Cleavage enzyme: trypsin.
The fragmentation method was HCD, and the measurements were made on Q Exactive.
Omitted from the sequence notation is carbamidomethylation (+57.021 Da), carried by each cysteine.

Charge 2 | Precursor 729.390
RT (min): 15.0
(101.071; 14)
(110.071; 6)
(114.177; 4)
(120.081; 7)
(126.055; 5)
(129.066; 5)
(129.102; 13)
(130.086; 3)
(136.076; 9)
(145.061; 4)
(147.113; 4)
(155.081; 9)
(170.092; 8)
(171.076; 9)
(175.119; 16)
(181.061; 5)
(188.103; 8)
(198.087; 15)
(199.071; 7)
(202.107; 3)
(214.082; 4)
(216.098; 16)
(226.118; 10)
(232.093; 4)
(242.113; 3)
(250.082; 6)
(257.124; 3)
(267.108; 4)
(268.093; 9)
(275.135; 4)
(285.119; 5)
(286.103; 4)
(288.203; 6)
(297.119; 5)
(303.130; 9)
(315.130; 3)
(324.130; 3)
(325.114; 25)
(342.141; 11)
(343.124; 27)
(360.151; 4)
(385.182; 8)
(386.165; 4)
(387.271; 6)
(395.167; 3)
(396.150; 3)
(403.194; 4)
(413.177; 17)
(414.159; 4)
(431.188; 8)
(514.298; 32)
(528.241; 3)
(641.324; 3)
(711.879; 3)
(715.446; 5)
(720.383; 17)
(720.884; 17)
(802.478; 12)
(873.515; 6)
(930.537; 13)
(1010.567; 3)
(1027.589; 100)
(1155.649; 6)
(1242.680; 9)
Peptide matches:
* QSSGAPGASSQIVIR [99%]
Modifications: none; Elemental formula: C60H104N20O22; Share of listed intensity explained: 73%; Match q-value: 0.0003; Precursor neutral mass: 1456.765 Da; Stretches of unproven order: Q1-S2, S10-I12
Assigned peaks: 101.071 -> a1, 129.066 -> int. GA, 145.061 -> int. SG, 155.081 -> int. PG, 175.119 -> y1, 188.103 -> a2, 198.087 -> b2-H2O, 199.071 -> b2-NH3, 214.082 -> int. SSG-H2O, 216.098 -> b2, 226.118 -> int. GAP, 232.093 -> int. SSG, 275.135 -> a3, 285.119 -> b3-H2O, 286.103 -> b3-NH3, 288.203 -> y2, 303.130 -> b3, 342.141 -> b4-H2O, 343.124 -> b4-NH3, 360.151 -> b4, 387.271 -> y3, 403.194 -> a5, 413.177 -> b5-H2O, 414.159 -> b5-NH3, 431.188 -> b5, 514.298 -> y10^2, 528.241 -> b6, 715.446 -> y6, 720.383 -> prec-H2O^2, 720.884 -> prec-H2O^2 iso1, 802.478 -> y7, 873.515 -> y8, 930.537 -> y9, 1010.567 -> y10-NH3, 1027.589 -> y10, 1155.649 -> y12, 1242.680 -> y13